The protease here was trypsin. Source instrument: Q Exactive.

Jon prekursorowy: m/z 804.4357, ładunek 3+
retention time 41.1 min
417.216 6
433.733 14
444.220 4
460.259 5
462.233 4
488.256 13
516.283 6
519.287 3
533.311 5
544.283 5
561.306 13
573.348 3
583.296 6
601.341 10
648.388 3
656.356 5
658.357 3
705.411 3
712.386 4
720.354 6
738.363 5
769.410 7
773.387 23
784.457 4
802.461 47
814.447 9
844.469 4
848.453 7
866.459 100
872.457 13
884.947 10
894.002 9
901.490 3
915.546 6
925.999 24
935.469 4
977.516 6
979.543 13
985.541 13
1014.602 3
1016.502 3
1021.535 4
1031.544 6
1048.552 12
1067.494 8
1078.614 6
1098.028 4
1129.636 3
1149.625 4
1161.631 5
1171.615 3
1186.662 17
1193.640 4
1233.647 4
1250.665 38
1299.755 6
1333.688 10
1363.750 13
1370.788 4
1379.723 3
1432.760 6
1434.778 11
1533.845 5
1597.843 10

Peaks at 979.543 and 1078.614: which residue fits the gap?
Peak-to-peak difference 99.071; matches valine (V), residue mass 99.068.

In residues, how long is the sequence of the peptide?
It has 23 residues.

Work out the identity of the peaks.
712.386 = y6 | 769.410 = y7 +G | 866.459 = y8 +P | 433.733 = y8^2 | 979.543 = y9 +I | 1078.614 = y10 +V | 1193.640 = y11 +D | 1250.665 = y12 +G | 1363.750 = y13 +I | 1434.778 = y14 +A | 1597.843 = y15 +Y | 925.999 = y18^2 +PGV | 462.233 = b4 | 561.306 = b5 +V | 658.357 = b6 +P | 814.447 = b8 +GV | 977.516 = b9 +Y | 1048.552 = b10 +A | 1161.631 = b11 +I | 1333.688 = b13 +GD | 1432.760 = b14 +V | 648.388 = y6-64 | 705.411 = y7-64 | 802.461 = y8-64 | 915.546 = y9-64 | 1129.636 = y11-64 | 1186.662 = y12-64 | 1233.647 = y12-17 | 1299.755 = y13-64 | 1370.788 = y14-64 | 1533.845 = y15-64 | 894.002 = y18-64^2 | 444.220 = b4-18 | 544.283 = b5-17 | 533.311 = a5 | 417.216 = int. PGVY | 488.256 = int. PGVYA | 583.296 = int. PGPM[Oxidation]LA | 601.341 = int. PGVYAI

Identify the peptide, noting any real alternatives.
FLSNVPGVYAIGDVIPGPM[Oxidation]LAHK
ID confidence: near certain
Close rivals: none close

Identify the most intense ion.
Peak at m/z 866.459, assigned y8: the last 8 residues (PGPMLAHK), charge 1+.